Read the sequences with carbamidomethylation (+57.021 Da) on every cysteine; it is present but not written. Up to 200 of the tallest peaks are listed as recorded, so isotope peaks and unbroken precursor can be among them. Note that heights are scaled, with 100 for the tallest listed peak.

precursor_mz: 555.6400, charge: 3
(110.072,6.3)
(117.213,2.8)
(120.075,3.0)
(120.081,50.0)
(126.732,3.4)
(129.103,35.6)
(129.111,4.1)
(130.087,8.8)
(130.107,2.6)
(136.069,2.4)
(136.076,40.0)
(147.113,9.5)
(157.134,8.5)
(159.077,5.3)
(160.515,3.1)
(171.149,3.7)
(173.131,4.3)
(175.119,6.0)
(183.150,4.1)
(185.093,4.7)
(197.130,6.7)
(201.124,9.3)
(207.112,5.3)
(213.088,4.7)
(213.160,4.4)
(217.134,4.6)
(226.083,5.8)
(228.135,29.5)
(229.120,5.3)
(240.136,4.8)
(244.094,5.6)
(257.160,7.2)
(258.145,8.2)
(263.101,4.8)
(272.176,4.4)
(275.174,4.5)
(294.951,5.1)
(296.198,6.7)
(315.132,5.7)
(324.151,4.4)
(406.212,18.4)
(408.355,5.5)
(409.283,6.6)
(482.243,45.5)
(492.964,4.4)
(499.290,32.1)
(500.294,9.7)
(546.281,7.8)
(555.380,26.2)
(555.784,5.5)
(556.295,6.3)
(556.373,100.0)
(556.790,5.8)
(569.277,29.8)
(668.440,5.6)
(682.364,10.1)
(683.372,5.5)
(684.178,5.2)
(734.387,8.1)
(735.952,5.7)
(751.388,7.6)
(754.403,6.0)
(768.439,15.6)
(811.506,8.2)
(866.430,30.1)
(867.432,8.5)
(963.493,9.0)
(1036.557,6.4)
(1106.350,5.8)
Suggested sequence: VKDIVIN(deam)EAIYMQK
Match probability: 45%
Other candidates: VKDIVINEAIYMQK as its M+1 isotope, probability 40%
From protein: Phosphatidylinositol N-acetylglucosaminyltransferase subunit H (PIGH, Q14442); Species: Homo sapiens; Neutral mass: 1663.898 Da
What each peak is (first sequence):
| m/z | ion |
|---|---|
| 147.113 | y1 |
| 275.174 | y2 |
| 406.212 | y3 |
| 569.277 | y4 |
| 682.364 | y5 |
| 668.440 | b6 |
| 129.103 | y1-H2O |
| 130.087 | y1-NH3 |
| 257.160 | y2-H2O |
| 258.145 | y2-NH3 |
| 751.388 | b13-NH3²⁺ |
| 136.076 | imm(Y) |
| 130.107 | y1-H2O iso1 |
| 683.372 | y5 iso1 |

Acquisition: The specimen is from Homo sapiens. enzyme=trypsin. Fragmented by HCD.